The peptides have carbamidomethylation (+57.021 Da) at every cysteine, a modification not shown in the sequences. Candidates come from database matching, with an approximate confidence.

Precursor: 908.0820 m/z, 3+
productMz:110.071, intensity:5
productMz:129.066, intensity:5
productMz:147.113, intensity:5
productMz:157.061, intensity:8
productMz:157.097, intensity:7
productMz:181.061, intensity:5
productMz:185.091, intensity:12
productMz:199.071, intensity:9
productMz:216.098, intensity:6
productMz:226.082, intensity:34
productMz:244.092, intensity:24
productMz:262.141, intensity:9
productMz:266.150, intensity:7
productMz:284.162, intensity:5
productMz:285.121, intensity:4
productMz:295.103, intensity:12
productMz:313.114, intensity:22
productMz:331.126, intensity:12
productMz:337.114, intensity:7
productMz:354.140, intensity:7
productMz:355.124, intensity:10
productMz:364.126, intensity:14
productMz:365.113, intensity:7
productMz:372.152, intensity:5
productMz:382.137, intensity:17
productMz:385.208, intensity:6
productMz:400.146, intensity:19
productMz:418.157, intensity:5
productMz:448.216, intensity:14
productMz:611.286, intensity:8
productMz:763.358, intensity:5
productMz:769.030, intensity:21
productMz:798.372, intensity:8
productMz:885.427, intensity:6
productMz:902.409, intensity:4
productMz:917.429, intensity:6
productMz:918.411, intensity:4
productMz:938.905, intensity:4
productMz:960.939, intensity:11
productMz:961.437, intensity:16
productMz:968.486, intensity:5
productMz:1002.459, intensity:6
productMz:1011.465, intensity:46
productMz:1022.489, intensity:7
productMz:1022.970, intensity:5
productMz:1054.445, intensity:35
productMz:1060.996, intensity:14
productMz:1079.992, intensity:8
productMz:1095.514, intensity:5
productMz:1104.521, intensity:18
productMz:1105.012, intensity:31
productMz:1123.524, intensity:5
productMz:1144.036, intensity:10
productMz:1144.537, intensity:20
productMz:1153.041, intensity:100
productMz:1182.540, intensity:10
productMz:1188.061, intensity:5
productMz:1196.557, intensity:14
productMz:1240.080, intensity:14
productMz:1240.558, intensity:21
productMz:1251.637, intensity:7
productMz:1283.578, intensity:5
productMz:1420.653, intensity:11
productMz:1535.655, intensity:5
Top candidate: ENSSPSVTSANLDHTKPCWYWDK
ID confidence: almost certain
Monoisotopic mass: 2721.2129 Da | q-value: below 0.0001 | Protein: Cyclin-K (CCNK, O75909) | Residues: 6-28 | Organism: Homo sapiens | Measured neutral mass: 2721.224 Da
Fragment ions: 110.071 immonium H; 147.113 y(1); 157.097 int SP-28; 185.091 int SP; 216.098 a(2); 226.082 b(2)-18; 244.092 b(2); 262.141 y(2); 266.150 int PSV-18; 284.162 int PSV; 313.114 b(3)-18; 331.126 b(3); 354.140 int DHT; 385.208 int PSVT; 400.146 b(4)-18; 418.157 b(4); 448.216 y(3); 611.286 y(4); 902.409 parent-17^3+; 917.429 y(14)^2+; 960.939 y(15)^2+; 961.437 y(15)^2+ M+1; 1002.459 y(16)-18^2+; 1011.465 y(16)^2+; 1054.445 y(7); 1060.996 y(17)^2+; 1095.514 y(18)-18^2+; 1104.521 y(18)^2+; 1144.036 y(19)-18^2+; 1144.537 y(19)-17^2+; 1153.041 y(19)^2+; 1182.540 y(8); 1188.061 y(20)-17^2+; 1196.557 y(20)^2+; 1240.080 y(21)^2+; 1283.578 y(9); 1420.653 y(10); 1535.655 y(11)

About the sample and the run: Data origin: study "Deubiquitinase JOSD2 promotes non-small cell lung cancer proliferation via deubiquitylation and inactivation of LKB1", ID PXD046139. Sample: Homo sapiens. Recorded for this sample: material: cell lysate affinity pull-down. The protease here was trypsin. MS instrument: Q Exactive Plus | fragmentation: HCD.